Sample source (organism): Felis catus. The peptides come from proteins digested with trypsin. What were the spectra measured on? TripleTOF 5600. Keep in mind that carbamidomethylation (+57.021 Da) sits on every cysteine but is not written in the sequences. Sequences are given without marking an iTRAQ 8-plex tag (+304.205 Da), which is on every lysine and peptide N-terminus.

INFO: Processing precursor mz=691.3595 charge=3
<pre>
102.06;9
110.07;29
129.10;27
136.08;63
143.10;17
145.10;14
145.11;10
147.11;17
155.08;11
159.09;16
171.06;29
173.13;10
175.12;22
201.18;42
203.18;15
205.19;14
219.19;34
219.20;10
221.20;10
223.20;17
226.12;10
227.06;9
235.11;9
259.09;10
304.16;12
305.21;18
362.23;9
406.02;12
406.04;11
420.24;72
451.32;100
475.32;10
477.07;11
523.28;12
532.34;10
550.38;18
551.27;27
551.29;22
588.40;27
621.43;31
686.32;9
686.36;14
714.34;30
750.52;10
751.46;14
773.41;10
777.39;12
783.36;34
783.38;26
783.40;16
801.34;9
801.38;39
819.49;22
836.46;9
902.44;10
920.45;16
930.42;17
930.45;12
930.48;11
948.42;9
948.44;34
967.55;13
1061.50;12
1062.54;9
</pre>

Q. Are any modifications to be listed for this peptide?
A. Yes, the peptide is modified: oxidation on M9.

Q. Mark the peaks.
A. 136.08 -> imm(Y), 305.21 -> intact tag, 420.24 -> b1, 451.32 -> y1, 523.28 -> a2, 551.27 -> b2, 621.43 -> y3, 686.36 -> a3, 714.34 -> b3, 783.36 -> b4-H2O, 801.38 -> b4, 920.45 -> a5, 930.42 -> b5-H2O, 948.44 -> b5

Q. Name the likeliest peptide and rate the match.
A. DMYSFLQDM[+15.9949]GLK
How sure: 99%

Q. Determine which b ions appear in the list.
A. b1, b2, b3, b4 and b5.

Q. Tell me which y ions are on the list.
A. y1 and y3.

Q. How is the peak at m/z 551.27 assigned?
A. Assignment for m/z 551.27: b2, i.e. the first 2 residues (DM), charge 1+.

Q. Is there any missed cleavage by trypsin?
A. No.